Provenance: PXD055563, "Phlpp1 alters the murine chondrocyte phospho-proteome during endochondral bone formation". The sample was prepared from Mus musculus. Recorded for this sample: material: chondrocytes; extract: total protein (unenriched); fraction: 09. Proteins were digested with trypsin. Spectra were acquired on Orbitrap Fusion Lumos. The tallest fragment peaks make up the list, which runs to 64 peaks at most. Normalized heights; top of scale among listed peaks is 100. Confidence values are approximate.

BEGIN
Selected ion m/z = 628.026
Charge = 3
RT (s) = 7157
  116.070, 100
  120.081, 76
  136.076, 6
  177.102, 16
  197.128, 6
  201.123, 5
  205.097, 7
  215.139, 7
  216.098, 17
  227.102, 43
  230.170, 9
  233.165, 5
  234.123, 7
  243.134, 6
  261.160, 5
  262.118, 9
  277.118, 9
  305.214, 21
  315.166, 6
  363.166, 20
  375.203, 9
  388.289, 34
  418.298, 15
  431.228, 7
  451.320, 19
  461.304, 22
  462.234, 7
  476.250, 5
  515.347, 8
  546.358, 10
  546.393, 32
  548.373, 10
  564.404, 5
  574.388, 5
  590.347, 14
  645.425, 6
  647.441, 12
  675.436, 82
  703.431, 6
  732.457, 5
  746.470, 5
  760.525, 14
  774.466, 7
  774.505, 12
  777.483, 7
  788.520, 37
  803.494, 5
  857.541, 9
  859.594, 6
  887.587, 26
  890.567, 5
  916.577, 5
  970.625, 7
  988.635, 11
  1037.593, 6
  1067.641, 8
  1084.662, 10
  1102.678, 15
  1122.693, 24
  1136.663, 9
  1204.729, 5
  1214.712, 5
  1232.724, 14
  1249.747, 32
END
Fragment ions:
mz,ion
116.070,y1
546.393,b2
675.436,b3
788.520,b4
887.587,b5
988.635,b6
1102.678,b7
1249.747,b8
227.102,y2-H2O
970.625,b6-H2O
1084.662,b7-H2O
1232.724,b8-NH3
647.441,a3
760.525,a4
859.594,a5
177.102,int. GF-CO
201.123,int. VT
205.097,int. GF
215.139,int. EI-CO
216.098,int. TN
233.165,int. FL-CO
234.123,int. NF-CO
243.134,int. EI
261.160,int. FL
262.118,int. NF
277.118,int. FE
315.166,int. VTN
363.166,int. TNF
375.203,int. NFL
462.234,int. VTNF
476.250,int. TNFL
774.505,int. K[TMTpro]EIV
120.081,F immonium
305.214,intact tag
Peptide call: LK[TMTpro]EIVTNFLAGFEP
Match probability: 0.99
Mods: a TMTpro tag on K2
Monoisotopic mass: 1881.0572 Da
Bonds covered: 8 of 13
Protein's organism: Mus musculus
Neutral mass: 1881.056 Da
Order taken from the database: L1-K2, L9-E13